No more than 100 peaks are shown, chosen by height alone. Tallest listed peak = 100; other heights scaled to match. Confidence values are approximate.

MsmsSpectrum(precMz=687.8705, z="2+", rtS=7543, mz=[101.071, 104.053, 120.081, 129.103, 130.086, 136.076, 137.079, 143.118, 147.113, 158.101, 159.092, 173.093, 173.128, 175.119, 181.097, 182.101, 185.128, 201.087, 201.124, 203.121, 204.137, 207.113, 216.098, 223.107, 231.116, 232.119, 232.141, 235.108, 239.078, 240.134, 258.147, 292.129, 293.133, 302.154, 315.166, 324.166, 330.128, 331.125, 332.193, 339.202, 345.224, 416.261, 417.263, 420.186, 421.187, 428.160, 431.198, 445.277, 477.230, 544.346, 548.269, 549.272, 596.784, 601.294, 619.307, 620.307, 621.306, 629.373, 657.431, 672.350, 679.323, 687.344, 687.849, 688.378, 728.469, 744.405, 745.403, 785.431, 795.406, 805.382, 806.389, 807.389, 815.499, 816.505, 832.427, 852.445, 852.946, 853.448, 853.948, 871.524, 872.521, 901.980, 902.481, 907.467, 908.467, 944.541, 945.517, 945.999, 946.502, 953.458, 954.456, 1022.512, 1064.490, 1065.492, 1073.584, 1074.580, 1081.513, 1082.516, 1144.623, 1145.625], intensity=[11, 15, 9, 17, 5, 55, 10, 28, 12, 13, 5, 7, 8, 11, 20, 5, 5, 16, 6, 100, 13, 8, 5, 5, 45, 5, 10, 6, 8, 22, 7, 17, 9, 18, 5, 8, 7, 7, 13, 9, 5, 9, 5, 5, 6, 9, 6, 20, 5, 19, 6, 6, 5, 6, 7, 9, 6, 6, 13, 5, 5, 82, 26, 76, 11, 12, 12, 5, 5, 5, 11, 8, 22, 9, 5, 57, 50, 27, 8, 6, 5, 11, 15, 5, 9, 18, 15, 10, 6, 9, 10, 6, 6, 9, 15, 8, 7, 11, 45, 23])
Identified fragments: 147.113 (y1), 204.137 (y2), 332.193 (y3), 445.277 (y4), 544.346 (y5), 657.431 (y6), 728.469 (y7), 815.499 (y8), 944.541 (y9), 1073.584 (y10), 1144.623 (y11), 231.116 (b2), 302.154 (b3), 431.198 (b4), 129.103 (y1-H2O), 130.086 (y1-NH3), 315.166 (y3-NH3), 203.121 (a2), 330.128 (int(AEE)), 101.071 (Imm-Q), 104.053 (Imm-M), 232.119 (b2 M+1), 816.505 (y8 M+1), 1074.580 (y10 M+1), 1145.625 (y11 M+1)
Potential peptides:
1) MVAEESAIVLQGK - 0.99
Formula: C59H103N15O20S
Error: +2.9 ppm
Intensity explained: 33%
Cleavages seen: 11 of 12
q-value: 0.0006
Observed mass: 1373.726 Da
Cleavage: one end was not made by the enzyme
Stretches of unproven order: M1-V2

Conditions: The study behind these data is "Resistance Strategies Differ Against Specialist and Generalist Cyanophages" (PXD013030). Recorded for this sample: organism: Synechococcus; treatment: cyanophage infection. The proteins had been digested by trypsin. Fragmentation by HCD; spectra measured on Q Exactive.